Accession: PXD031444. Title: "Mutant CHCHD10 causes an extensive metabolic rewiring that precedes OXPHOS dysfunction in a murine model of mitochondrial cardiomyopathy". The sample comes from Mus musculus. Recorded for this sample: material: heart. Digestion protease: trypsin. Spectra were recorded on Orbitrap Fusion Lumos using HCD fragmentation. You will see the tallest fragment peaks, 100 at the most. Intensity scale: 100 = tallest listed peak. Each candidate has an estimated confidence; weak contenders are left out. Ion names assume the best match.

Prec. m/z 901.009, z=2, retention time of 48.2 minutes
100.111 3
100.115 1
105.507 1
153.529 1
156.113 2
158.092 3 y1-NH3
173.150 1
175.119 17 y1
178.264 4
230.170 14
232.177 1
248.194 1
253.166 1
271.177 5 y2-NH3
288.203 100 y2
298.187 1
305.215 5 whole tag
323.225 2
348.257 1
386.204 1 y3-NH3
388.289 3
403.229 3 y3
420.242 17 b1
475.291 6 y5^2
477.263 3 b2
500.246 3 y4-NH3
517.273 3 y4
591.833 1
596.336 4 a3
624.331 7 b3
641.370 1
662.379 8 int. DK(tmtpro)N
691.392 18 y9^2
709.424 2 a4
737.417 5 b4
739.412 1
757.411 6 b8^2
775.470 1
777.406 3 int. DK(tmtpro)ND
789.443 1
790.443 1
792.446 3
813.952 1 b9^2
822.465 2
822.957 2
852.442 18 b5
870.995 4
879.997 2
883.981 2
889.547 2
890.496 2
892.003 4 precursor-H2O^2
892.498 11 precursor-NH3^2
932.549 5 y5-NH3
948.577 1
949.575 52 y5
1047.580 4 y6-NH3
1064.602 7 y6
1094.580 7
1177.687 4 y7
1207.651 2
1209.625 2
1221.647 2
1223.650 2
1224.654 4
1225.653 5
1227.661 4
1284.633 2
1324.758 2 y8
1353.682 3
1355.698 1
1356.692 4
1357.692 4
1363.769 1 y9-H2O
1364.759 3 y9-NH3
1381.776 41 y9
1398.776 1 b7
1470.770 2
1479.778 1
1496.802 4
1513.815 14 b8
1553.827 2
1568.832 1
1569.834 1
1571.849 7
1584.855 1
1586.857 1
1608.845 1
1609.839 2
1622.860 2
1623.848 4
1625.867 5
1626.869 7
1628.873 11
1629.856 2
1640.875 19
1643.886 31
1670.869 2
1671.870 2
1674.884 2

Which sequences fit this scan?
1) (tmtpro)-DGFIDK(tmtpro)NDLR 0.99

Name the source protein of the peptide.
Myosin regulatory light chain 2, ventricular/cardiac muscle isoform (Myl2, P51667), residues 41 to 50.

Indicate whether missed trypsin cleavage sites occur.
The missed-cleavage count is 1, with no cut after K6.

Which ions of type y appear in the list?
y1, y2, y3, y4, y5, y6, y7, y8 and y9.